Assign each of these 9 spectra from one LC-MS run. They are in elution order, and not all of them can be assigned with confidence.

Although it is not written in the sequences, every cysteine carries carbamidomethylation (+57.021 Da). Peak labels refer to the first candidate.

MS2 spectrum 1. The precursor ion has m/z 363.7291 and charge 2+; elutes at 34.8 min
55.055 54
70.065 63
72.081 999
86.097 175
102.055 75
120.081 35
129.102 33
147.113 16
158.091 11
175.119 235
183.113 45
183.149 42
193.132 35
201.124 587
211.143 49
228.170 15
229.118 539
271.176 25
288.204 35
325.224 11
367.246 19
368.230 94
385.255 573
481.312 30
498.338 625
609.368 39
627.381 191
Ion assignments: no assignments
Likeliest peptide: unidentified

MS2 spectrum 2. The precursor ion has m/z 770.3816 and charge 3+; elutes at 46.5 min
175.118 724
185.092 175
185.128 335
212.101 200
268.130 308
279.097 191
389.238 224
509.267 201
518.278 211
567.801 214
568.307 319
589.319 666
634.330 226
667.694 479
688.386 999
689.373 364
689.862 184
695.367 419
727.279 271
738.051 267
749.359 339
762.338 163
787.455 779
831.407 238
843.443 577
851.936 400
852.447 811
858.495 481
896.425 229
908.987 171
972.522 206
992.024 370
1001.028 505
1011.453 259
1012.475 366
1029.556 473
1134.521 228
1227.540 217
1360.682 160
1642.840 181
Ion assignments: no assignments
Likeliest peptide: unidentified

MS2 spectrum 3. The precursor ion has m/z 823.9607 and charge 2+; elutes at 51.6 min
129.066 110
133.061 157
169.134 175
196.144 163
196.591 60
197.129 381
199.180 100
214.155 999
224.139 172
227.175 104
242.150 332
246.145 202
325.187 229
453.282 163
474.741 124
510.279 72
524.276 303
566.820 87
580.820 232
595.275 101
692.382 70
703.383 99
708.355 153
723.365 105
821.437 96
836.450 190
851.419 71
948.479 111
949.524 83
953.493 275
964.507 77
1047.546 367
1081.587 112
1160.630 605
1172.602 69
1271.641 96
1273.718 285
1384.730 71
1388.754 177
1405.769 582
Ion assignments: no assignments
Likeliest peptide: no peptide assigned

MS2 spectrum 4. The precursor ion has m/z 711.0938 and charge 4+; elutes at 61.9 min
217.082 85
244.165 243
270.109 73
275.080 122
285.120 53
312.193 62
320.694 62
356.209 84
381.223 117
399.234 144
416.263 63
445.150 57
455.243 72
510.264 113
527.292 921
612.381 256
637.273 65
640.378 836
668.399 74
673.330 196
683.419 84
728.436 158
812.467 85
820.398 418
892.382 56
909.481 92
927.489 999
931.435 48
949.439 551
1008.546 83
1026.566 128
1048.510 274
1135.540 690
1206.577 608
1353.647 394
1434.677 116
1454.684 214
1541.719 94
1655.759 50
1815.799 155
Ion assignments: no assignments
Likeliest peptide: unassigned

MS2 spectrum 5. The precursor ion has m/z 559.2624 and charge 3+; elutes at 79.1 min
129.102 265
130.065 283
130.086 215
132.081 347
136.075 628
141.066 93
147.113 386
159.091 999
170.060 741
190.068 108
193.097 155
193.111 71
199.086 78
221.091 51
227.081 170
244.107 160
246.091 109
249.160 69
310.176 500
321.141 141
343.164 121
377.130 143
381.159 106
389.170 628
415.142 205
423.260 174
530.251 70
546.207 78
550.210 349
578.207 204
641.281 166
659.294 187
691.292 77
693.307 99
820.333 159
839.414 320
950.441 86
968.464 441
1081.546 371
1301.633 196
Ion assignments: no assignments
Likeliest peptide: unknown

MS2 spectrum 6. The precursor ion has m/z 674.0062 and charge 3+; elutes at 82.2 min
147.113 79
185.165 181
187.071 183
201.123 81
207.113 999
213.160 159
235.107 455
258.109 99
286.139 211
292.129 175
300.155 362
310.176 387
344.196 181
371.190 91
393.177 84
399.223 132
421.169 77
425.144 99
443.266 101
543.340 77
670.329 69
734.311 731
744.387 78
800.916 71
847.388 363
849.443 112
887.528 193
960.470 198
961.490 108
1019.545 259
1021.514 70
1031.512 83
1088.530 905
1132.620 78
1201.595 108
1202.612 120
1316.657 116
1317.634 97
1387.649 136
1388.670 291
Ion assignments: no assignments
Likeliest peptide: none found

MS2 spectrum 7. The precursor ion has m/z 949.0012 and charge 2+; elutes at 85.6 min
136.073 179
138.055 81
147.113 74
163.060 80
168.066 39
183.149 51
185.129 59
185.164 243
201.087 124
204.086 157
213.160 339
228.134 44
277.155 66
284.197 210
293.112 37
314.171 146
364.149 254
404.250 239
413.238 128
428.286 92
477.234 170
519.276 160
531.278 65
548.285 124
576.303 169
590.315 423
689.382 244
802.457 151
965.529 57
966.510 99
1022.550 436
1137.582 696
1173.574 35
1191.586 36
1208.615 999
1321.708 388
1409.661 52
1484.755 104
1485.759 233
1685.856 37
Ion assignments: no assignments
Likeliest peptide: unassigned

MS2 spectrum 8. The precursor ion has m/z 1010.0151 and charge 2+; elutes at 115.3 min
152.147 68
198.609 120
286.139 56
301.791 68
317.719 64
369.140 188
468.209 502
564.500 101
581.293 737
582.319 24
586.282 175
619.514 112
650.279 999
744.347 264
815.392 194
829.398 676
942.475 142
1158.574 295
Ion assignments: no assignments
Likeliest peptide: unidentified

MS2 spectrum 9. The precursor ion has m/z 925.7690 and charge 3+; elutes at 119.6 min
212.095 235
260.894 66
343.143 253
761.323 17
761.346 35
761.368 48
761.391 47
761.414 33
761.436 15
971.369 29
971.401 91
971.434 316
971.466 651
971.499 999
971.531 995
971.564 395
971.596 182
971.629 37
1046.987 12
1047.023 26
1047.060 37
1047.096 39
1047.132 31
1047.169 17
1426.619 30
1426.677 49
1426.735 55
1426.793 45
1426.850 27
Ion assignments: no assignments
Likeliest peptide: unidentified

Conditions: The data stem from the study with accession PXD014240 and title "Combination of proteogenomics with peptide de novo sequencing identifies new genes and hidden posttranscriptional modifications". The sample under study is from Sordaria macrospora. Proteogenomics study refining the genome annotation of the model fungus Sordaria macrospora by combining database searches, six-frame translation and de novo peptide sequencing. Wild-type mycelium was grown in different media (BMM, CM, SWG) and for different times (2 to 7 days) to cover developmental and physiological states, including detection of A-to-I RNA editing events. Cleavage enzyme: trypsin.